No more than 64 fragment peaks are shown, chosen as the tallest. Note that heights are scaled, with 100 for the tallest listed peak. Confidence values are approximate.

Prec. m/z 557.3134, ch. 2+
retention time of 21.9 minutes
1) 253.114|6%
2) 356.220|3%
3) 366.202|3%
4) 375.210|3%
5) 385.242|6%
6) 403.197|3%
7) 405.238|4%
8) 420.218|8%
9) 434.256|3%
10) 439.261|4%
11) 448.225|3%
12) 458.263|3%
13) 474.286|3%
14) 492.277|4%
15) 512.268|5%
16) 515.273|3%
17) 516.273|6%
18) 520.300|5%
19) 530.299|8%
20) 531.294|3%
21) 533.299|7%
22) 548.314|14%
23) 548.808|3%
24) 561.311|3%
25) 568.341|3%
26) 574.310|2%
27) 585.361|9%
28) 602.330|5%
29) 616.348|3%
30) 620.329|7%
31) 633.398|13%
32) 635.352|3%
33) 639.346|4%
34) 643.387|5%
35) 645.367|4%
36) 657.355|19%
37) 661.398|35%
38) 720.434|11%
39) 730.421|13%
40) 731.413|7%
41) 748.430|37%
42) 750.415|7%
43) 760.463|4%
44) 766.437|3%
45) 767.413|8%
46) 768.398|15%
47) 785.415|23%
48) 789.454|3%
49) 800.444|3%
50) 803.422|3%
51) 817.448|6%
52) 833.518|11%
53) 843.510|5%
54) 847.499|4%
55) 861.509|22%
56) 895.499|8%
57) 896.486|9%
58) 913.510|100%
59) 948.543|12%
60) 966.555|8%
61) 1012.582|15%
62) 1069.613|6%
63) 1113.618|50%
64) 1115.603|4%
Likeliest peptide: TVKQKYLSF
Assignment confidence: 99%
Modified residues: none | Theoretical neutral mass: 1112.6230 Da | Mass error: -9.6 ppm | Cleavages seen: 8 of 8 | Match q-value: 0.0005 | Taxon: Homo sapiens | Neutral mass: 1112.612 Da | Stretches of unproven order: none
Fragment matches:
253.114,y2+
366.202,y3+
420.218,int. QKY
439.261,b4-H2O+
492.277,int. KYLS
533.299,int. QKYL
548.314,prec-H2O++
548.808,prec-NH3++
568.341,b5-NH3+
585.361,b5+
639.346,y5-H2O+
657.355,y5+
720.434,a6+
730.421,b6-H2O+
731.413,b6-NH3+
748.430,b6+
767.413,y6-H2O+
768.398,y6-NH3+
785.415,y6+
833.518,a7+
843.510,b7-H2O+
861.509,b7+
895.499,y7-H2O+
896.486,y7-NH3+
913.510,y7+
948.543,b8+
1012.582,y8+
1113.618,prec+

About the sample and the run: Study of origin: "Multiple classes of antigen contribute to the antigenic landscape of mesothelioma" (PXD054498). The sample was prepared from Homo sapiens. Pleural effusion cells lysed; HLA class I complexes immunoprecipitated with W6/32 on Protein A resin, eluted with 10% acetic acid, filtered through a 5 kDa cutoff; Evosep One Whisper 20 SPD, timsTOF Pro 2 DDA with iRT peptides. These peptides were analyzed without prior protease digestion. For these measurements the instrument was Bruker Daltonics timsTOF series.